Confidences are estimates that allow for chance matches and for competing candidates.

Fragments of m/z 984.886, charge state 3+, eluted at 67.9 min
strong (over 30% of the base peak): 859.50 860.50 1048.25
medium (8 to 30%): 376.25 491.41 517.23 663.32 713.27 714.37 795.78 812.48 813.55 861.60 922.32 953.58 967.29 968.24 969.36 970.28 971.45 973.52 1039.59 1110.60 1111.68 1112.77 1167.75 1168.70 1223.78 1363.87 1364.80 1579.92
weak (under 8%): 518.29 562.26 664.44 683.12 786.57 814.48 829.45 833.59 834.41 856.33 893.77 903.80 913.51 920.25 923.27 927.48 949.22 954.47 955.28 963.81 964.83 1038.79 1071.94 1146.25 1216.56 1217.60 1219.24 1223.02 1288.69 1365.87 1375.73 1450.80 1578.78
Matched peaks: y1 (376.25) | y2 (491.41) | b3 (517.23) | b3+i (518.29) | y3 (562.26) | y4 (663.32) | y4+i (664.44) | b5 (713.27) | y13-H2O^2 (786.57) | y13^2 (795.78) | b6 (812.48) | b6+i (813.55) | b14^2 (833.59) | y6 (859.50) | y6+i (860.50) | y15^2 (893.77) | y16^2 (922.32) | b8 (1110.60) | y19-H2O^2 (1111.68) | b9 (1167.75) | b9+i (1168.70) | y9 (1216.56) | b11 (1363.87) | b12 (1450.80) | b13 (1578.78)
Leading candidate: (tmt)-VSTPVVK(ac)QGPVSQSATQQPVTADK(tmt)
Estimated confidence: 99%
Modified residues: a TMT 6/10/11-plex tag on the N-terminus, acetylation on K7 and a TMT 6/10/11-plex tag on K24
Elemental formula: C123[13C]8H220N32[15N]2O42
Organism: Homo sapiens
Order not shown by the fragments: V1-T3, P4-V5, K7-Q8, P10-V11, T16-Q18, P19-V20

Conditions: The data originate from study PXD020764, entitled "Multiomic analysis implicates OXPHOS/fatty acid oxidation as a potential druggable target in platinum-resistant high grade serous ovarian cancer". The origin of the sample is Homo sapiens. Conditions of this sample: material: cells; health: high grade serous ovarian cancer; extract: acetyl-lysine peptide enrichment (acetylome); multiplexed conditions: cell line pairs (platinum-sensitive and resistant), carboplatin 8 h, 24 h or vehicle, plus bridge channel. Digestion of the proteins employed trypsin. Acquired on Orbitrap Fusion with CID. The fragment scans are low resolution (about ±0.5 m/z).